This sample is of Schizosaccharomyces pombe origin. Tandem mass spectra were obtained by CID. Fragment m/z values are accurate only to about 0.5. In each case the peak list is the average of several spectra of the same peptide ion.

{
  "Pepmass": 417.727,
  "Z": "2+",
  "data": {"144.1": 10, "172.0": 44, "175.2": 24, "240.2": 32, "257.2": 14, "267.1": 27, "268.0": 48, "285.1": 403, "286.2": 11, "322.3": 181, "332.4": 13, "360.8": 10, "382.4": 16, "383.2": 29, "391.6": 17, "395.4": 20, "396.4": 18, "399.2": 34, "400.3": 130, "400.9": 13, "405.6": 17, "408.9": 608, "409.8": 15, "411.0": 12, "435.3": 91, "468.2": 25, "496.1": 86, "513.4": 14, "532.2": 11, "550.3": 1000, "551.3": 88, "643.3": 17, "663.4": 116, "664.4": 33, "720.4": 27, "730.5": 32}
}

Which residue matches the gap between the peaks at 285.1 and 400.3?
The spacing comes out at 115.2. That corresponds to aspartate (D), residue mass 115.0.

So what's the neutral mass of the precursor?
By the relation M = (m/z − 1.00728) × 2, M is 833.439 Da.

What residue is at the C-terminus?
R, that is, arginine.

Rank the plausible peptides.
1) NGIDIFR: 99%

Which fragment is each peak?
  172.0 b2
  175.2 y1
  267.1 b3-H2O
  268.0 b3-NH3
  285.1 b3
  322.3 y2
  383.2 b4-NH3
  400.3 b4
  408.9 p-H2O^2+
  435.3 y3
  496.1 b5-NH3
  550.3 y4
  551.3 y4 iso1
  663.4 y5
  664.4 y5 iso1
  720.4 y6

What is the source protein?
Pyruvate carboxylase (pyr1, Q9UUE1), residues 676 to 682.

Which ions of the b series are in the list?
b2, b3 and b4.

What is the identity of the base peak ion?
What appears at m/z 550.3 is y4, namely the last 4 residues (DIFR), charge 1+.